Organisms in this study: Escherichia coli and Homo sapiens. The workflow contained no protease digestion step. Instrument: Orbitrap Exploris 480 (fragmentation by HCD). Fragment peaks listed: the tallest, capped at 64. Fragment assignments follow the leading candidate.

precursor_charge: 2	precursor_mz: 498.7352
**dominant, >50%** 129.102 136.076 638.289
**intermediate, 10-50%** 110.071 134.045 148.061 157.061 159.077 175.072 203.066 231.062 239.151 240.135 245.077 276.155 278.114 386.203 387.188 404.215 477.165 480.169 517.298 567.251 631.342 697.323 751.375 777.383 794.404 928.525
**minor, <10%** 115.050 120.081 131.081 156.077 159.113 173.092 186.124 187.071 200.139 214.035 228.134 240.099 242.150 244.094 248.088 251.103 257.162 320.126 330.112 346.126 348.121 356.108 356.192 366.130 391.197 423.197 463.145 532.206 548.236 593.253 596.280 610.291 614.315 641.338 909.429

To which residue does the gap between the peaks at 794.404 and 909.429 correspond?
gap=115.025; residue=aspartate (D); residue mass=115.027

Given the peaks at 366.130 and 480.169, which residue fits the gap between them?
The spacing of 114.039 matches asparagine (N), whose residue mass is 114.043.

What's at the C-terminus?
Glutamate [E].

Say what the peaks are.
148.061 -> y1, 276.155 -> y2, 404.215 -> y3, 517.298 -> y4, 631.342 -> y5, 794.404 -> y6, 909.429 -> y7, 203.066 -> b2, 366.130 -> b3, 480.169 -> b4, 593.253 -> b5, 386.203 -> y3-H2O, 387.188 -> y3-NH3, 614.315 -> y5-NH3, 777.383 -> y6-NH3, 348.121 -> b3-H2O, 463.145 -> b4-NH3, 175.072 -> a2, 200.139 -> int. NI-CO, 228.134 -> int. NI, 242.150 -> int. IQ, 257.162 -> int. QK, 278.114 -> int. YN, 356.192 -> int. NIQ, 391.197 -> int. YNI, 136.076 -> Imm-Y

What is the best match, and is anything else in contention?
1) SDYNIQKE 99%
Probable second peptide in the scan: DAVHSGALND, charge 2, m/z 499.73; its peaks: 134.045 -> y1, 187.071 -> b2, 248.088 -> y2, 423.197 -> b4, 567.251 -> b6, 638.289 -> b7, 751.375 -> b8